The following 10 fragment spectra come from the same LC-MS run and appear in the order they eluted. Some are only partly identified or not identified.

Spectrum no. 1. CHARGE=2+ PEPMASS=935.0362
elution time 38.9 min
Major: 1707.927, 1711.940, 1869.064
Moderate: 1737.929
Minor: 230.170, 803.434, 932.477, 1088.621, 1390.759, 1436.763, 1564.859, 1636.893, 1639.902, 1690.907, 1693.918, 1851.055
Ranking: {"(+304.21)-AK(+304.21)EEGSWK(+304.21) with a sodium ion in place of a proton (+21.982 Da); the site is not settled": "low, 40%"}
Measured neutral mass: 1868.058 Da
What each peak is: 932.477 -> y5, 1088.621 -> b4, 1869.064 -> precursor

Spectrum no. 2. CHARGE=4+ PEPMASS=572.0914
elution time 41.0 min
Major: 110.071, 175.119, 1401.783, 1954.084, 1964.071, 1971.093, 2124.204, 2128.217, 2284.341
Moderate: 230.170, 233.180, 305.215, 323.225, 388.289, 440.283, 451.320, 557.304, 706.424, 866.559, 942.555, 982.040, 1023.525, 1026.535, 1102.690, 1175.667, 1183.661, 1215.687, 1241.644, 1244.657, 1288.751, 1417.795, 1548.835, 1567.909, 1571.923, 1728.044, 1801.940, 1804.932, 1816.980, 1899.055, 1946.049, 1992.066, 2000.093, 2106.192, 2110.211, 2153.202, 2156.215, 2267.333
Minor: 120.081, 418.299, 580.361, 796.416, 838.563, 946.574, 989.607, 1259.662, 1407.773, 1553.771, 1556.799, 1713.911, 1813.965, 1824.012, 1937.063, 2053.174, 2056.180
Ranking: {"(+304.21)-K(+304.21)EW(+15.99)DLK(+304.21)PVADR": "moderate, 75%"}
Measured neutral mass: 2284.336 Da
What each peak is: 175.119 -> y1, 557.304 -> y5, 989.607 -> y6, 1102.690 -> y7, 1548.835 -> y10, 866.559 -> b2, 1183.661 -> b4, 1401.783 -> y9-H2O, 838.563 -> a2, 305.215 -> intact tag

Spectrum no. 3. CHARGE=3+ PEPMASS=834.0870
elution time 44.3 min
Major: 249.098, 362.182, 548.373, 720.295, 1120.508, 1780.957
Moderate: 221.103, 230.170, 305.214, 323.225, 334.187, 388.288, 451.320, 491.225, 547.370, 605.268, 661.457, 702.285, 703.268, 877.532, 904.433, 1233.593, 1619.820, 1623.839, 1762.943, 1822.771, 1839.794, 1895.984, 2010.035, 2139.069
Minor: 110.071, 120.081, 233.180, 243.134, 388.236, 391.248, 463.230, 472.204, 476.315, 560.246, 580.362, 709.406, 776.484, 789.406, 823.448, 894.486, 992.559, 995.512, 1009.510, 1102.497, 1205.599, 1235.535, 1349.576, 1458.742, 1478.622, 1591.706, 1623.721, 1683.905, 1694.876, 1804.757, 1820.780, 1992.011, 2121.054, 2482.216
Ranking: {"(+304.21)-QHLEN(-17.03)DPGSNEDTDIPK(+304.21)": "very low, 20%", "(+304.21)-Q(-17.03)HLENDPGSNEDTDIPK(+304.21)": "very low, 10%", "(+304.21)-QHLENDPGSN(-17.03)EDTDIPK(+304.21)": "very low, 5%"}
The doubt is over which residue is modified.
Measured neutral mass: 2499.239 Da
What each peak is, assuming the first: 451.320 -> y1, 548.373 -> y2, 661.457 -> y3, 776.484 -> y4, 877.532 -> y5, 992.559 -> y6, 1623.721 -> b12, 1839.794 -> b14, 1458.742 -> y11-H2O, 1822.771 -> b14-NH3, 110.071 -> immonium H, 305.214 -> intact tag

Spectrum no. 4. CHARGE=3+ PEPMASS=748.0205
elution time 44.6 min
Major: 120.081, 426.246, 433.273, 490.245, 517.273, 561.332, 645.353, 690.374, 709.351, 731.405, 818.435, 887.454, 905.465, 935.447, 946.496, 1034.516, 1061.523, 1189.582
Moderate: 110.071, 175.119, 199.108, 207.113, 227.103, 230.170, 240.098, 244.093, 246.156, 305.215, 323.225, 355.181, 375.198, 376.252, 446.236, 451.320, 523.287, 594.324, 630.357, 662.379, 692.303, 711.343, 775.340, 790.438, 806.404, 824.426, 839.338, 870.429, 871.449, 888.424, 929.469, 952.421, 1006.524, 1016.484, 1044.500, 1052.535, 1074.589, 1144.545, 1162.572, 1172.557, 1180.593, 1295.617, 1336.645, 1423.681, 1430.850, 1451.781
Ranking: {"(+304.21)-AM(+15.99)ADPEVQQIM(+31.99)SDPAMR": "low, 50%", "(+304.21)-AM(+15.99)ADPEVQQIMSDPAM(+31.99)R": "low, 40%"}
The doubt is over which residue is modified.
From protein: Stress-induced-phosphoprotein 1 (Stip1, O35814) | Measured neutral mass: 2241.040 Da
What each peak is, assuming the first: 175.119 -> y1, 839.338 -> y7, 952.421 -> y8, 376.252 -> b1, 523.287 -> b2, 594.324 -> b3, 709.351 -> b4, 806.404 -> b5, 935.447 -> b6, 1034.516 -> b7, 1162.572 -> b8, 645.353 -> b4-CH4SO, 871.449 -> b6-CH4SO, 1006.524 -> a7, 305.215 -> intact tag

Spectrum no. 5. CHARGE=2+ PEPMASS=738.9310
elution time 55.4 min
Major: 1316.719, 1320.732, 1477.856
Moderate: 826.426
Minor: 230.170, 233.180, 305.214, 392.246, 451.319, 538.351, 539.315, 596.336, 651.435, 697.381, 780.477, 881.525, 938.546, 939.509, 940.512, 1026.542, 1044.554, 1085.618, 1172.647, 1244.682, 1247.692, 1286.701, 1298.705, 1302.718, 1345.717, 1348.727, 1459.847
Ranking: {"(+304.21)-SFGTELSK(+304.21)": "very high, 99%"}
PTMs: a TMTpro tag on the N-terminus and a TMTpro tag on K8 | Calculated monoisotopic mass: 1475.8481 Da | Measured neutral mass: 1475.847 Da | Peptide ends: one end was not made by the enzyme | Order not fixed by the main ion series: none
What each peak is: 451.319 -> y1, 538.351 -> y2, 651.435 -> y3, 780.477 -> y4, 881.525 -> y5, 938.546 -> y6, 1085.618 -> y7, 392.246 -> b1, 539.315 -> b2, 596.336 -> b3, 697.381 -> b4, 826.426 -> b5, 939.509 -> b6, 1026.542 -> b7, 305.214 -> intact tag

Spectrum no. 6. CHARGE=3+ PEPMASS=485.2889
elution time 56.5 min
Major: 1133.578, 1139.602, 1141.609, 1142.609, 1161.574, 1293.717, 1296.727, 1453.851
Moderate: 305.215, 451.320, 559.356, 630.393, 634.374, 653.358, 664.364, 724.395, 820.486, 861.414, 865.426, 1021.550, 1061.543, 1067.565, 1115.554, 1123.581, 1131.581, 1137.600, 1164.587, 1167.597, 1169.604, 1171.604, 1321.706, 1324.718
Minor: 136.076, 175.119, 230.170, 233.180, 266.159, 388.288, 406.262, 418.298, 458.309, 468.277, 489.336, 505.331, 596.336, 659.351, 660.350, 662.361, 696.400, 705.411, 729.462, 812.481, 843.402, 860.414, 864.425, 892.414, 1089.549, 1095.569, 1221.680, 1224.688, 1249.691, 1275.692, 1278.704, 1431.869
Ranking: {"(+304.21)-YQGAVATVIAR selected as M+1": "high, 90%"}
PTMs: a TMTpro tag on the N-terminus | Calculated monoisotopic mass: 1451.8421 Da | From protein: Membrane-associated phosphatidylinositol transfer protein 1 (Pitpnm1, Q5U2N3) | Measured neutral mass: 1452.845 Da (M+1 peak) | Order not fixed by the main ion series: V8-A10
What each peak is: 175.119 -> y1, 458.309 -> y4, 559.356 -> y5, 630.393 -> y6, 729.462 -> y7, 468.277 -> b1, 596.336 -> b2, 653.358 -> b3, 724.395 -> b4, 696.400 -> a4, 136.076 -> immonium Y, 305.215 -> intact tag

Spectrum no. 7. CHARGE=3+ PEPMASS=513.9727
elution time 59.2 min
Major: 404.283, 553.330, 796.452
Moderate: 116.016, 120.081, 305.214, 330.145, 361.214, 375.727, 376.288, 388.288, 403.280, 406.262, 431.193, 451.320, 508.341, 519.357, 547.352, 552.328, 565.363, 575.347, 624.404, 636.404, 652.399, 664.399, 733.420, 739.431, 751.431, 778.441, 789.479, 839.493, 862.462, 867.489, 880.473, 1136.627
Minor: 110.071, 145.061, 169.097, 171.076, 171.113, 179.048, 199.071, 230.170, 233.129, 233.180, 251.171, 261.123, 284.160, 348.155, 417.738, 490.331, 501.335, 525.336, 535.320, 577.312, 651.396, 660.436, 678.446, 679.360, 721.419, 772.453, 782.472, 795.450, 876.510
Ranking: {"(+304.21)-VPYSE(-18.01)LGGK(+304.21)": "moderate, 65%"}
Measured neutral mass: 1538.896 Da
What each peak is: 451.320 -> y1, 508.341 -> y2, 565.363 -> y3, 678.446 -> y4, 789.479 -> y5, 876.510 -> y6, 1136.627 -> y8, 404.283 -> b1, 501.335 -> b2, 664.399 -> b3, 751.431 -> b4, 862.462 -> b5, 490.331 -> y2-H2O, 547.352 -> y3-H2O, 660.436 -> y4-H2O, 772.453 -> y5-NH3, 733.420 -> b4-H2O, 376.288 -> a1, 636.404 -> a3, 330.145 -> PYS-H2O internal, 348.155 -> PYS internal, 305.214 -> intact tag

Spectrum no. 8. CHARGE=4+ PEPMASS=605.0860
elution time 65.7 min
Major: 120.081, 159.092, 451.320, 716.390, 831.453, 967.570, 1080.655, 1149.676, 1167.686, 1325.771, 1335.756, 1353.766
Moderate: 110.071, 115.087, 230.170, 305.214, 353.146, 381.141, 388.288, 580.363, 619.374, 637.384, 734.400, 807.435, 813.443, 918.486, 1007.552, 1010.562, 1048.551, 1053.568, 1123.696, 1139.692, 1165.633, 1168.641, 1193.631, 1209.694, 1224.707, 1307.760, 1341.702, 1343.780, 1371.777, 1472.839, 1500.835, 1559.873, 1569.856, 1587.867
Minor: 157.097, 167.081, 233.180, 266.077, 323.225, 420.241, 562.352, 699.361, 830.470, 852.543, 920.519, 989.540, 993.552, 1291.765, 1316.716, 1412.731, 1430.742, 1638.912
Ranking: none found
Measured neutral mass: 2416.315 Da

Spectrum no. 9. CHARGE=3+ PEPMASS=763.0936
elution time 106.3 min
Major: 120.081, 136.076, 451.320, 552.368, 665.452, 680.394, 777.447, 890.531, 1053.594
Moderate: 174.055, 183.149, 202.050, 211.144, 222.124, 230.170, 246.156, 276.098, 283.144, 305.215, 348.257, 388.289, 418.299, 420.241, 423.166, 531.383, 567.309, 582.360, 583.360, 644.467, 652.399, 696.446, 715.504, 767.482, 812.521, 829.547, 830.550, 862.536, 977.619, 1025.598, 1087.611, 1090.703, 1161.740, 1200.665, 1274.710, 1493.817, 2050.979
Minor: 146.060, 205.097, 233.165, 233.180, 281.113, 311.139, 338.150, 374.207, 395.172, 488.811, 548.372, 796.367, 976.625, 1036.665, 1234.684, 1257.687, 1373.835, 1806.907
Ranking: {"(+304.21)-DFLPLYFGW(+31.99)FLTK(+304.21)": "high, 90%"}
PTMs: a TMTpro tag on the N-terminus, dioxidation on W9 and a TMTpro tag on K13 | Calculated monoisotopic mass: 2286.2586 Da | From protein: 2',3'-cyclic-nucleotide 3'-phosphodiesterase (Cnp, P13233) | Measured neutral mass: 2286.259 Da | Order not fixed by the main ion series: none
What each peak is: 451.320 -> y1, 552.368 -> y2, 665.452 -> y3, 812.521 -> y4, 1087.611 -> y6, 1234.684 -> y7, 420.241 -> b1, 567.309 -> b2, 680.394 -> b3, 777.447 -> b4, 890.531 -> b5, 1053.594 -> b6, 1200.665 -> b7, 1257.687 -> b8, 652.399 -> a3, 862.536 -> a5, 1025.598 -> a6, 183.149 -> LP-CO internal, 205.097 -> FG internal, 211.144 -> LP internal, 276.098 -> GW(+31.99) internal, 283.144 -> YF-CO internal, 311.139 -> YF internal, 374.207 -> PLY internal, 423.166 -> FGW(+31.99) internal, 796.367 -> PLYFGW(+31.99) internal, 120.081 -> immonium F, 136.076 -> immonium Y, 305.215 -> intact tag

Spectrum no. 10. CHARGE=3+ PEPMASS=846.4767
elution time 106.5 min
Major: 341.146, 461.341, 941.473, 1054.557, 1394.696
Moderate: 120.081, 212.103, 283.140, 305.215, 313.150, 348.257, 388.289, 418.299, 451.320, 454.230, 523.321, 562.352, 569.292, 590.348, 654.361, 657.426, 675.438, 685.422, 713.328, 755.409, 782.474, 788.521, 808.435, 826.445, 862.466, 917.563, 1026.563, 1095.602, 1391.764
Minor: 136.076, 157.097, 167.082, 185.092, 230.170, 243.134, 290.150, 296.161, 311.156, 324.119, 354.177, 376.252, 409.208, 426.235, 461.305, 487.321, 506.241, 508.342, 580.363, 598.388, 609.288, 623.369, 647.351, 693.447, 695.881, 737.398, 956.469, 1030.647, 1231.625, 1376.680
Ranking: not identified
Measured neutral mass: 2536.408 Da

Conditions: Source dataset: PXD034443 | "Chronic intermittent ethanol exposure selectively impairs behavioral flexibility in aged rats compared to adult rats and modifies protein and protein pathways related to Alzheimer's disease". In terms of species, the sample is from Rattus norvegicus. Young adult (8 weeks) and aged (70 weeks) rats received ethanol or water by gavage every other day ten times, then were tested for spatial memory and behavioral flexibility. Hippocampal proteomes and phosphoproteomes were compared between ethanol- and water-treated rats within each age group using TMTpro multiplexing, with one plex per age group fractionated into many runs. Sample details: material: hippocampus; time: aged (70 weeks old at start); tmt mix: ethanol gavage and water gavage rats; fraction: 7. The digesting enzyme was trypsin. These spectra were measured on Q Exactive HF.